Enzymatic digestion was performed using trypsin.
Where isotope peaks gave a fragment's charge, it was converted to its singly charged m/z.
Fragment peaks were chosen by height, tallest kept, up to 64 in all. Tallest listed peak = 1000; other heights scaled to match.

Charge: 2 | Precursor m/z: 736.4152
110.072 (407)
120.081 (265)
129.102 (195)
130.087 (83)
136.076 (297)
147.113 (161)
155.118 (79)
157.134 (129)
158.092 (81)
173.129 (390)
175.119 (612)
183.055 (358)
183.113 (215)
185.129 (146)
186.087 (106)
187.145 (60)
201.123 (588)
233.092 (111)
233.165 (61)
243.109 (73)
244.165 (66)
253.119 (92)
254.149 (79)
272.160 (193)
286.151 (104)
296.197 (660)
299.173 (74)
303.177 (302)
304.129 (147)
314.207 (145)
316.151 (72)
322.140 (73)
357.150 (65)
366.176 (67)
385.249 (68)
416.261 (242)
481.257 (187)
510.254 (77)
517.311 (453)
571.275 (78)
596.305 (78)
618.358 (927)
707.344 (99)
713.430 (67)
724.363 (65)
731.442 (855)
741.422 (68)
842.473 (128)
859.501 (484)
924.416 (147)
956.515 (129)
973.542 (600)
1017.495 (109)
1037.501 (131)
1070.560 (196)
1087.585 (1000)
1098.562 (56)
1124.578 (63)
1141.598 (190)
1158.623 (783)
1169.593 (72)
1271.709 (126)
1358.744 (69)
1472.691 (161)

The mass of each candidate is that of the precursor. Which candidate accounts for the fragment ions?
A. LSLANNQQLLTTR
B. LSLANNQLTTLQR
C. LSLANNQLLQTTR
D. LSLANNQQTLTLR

LSLANNQLTTLQR, labeled B. Count the b and y ions that match: 11 for A, 15 for B, 12 for C and 11 for D.

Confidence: 99%
Peak identities:
157.134  LA-28 internal
158.092  y1-17
173.129  a2
175.119  y1
183.113  b2-18
185.129  LA internal
186.087  AN internal
201.123  b2
243.109  NQ internal
254.149  SLA-18 internal
272.160  SLA internal
286.151  y2-17
296.197  b3-18
299.173  LAN internal
303.177  y2
314.207  b3
357.150  NNQ internal
385.249  b4
416.261  y3
517.311  y4
596.305  b6-17
618.358  y5
713.430  y6-18
724.363  b7-17
731.442  y6
842.473  y7-17
859.501  y7
956.515  y8-17
973.542  y8
1070.560  y9-17
1087.585  y9
1141.598  y10-17
1158.623  y10
1271.709  y11
1358.744  y12